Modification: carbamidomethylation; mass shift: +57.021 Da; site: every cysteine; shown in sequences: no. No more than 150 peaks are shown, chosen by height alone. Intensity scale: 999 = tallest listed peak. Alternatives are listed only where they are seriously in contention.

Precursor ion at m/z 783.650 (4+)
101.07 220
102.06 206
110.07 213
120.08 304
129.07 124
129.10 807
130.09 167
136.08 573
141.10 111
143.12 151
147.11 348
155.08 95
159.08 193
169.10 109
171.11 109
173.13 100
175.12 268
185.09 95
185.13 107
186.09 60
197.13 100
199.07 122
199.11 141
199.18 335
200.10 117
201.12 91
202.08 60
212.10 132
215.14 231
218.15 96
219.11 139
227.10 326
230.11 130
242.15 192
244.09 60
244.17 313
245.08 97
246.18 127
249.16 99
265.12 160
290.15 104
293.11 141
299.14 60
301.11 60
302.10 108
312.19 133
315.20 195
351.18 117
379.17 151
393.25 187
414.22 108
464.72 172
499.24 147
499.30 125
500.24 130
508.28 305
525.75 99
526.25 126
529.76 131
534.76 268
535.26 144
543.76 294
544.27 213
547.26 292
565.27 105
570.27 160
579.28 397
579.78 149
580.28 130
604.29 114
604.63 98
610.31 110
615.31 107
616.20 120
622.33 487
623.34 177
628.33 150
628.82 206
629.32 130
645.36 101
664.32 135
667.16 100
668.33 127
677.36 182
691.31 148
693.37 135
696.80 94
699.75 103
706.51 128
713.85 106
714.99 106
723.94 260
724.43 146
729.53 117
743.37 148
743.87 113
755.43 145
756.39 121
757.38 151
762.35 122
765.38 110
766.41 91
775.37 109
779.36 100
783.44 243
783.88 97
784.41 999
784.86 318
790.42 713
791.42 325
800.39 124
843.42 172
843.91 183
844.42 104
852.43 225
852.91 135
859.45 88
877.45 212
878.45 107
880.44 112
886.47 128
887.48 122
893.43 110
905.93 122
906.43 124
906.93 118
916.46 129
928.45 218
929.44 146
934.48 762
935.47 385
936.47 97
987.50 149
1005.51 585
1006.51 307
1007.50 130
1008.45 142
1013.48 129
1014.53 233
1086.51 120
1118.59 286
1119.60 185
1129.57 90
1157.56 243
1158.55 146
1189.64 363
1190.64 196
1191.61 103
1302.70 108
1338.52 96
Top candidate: RKVDEGAGDSAAVASGGAQ(deam)TLALAGSPAPSGHPK
Confidence: more likely than not, 80%
Competing matches: RKVDEGAGDSAAVASGGAQTLALAGSPAPSGHPK picked at isotope +1, less likely, 15%
A deamidated peptide is hard to tell from a heavier isotope of the unmodified one.
Precursor neutral mass: 3130.571 Da
What each peak is (first sequence):
y1-18 129.10
y10 934.48
y8 790.42
y11 1005.51
y6 622.33
b12^2 579.28
y10+i 935.47
y13 1189.64
y1 147.11
y8+i 791.42
y2 244.17
y11+i 1006.51
b11^2 543.76
PAPSGH internal 547.26
y12 1118.59
b11-18^2 534.76
b12 1157.56
y23-18^2 1014.53
TL internal 215.14
GA-28 internal 101.07
b9 928.45
imm. H 110.07
b11^2+i 544.27
y9 877.45
imm. E 102.06
b13^2 628.82
y13+i 1190.64
SA internal 159.08
AAV internal 242.15
y12+i 1119.60
b9^2 464.72
y1-17 130.09
b12-18^2 570.27
PSGH internal 379.17
AV-28 internal 143.12
b5 628.33
y11-18 987.50
b12^2+i 579.78
b10-18^2 499.24
b12+i 1158.55
b11-18^2+i 535.26
b14^2 664.32
y7 693.37
SAA-18 internal 212.10
b12^2+2i 580.28
SAA internal 230.11
b13^2+i 629.32
b22^2 1007.50
y10-18 916.46
b6-17 668.33
b4 499.30
GA internal 129.07
b18^2 800.39
b7 756.39
b11 1086.51
PA-28 internal 141.10
AV internal 171.11
PA internal 169.10
DEG internal 302.10
y14 1302.70
y9+i 878.45
LA internal 185.13
TL-18 internal 197.13
DE internal 245.08
SP internal 185.09
a12 1129.57
y19^2 859.45
GAGD internal 301.11
GAG internal 186.09
AGD internal 244.09
SGG internal 202.08

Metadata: Sample: Homo sapiens. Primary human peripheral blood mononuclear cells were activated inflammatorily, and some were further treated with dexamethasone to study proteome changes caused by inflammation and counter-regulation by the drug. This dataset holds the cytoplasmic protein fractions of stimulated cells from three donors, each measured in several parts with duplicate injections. Recorded for this sample: material: peripheral blood mononuclear cells; treatment: inflammatory stimulation; extract: cytoplasmic protein fraction; method: Q Exactive, shotgun LC-MS/MS. Cleaved with trypsin. Fragmentation was done with HCD.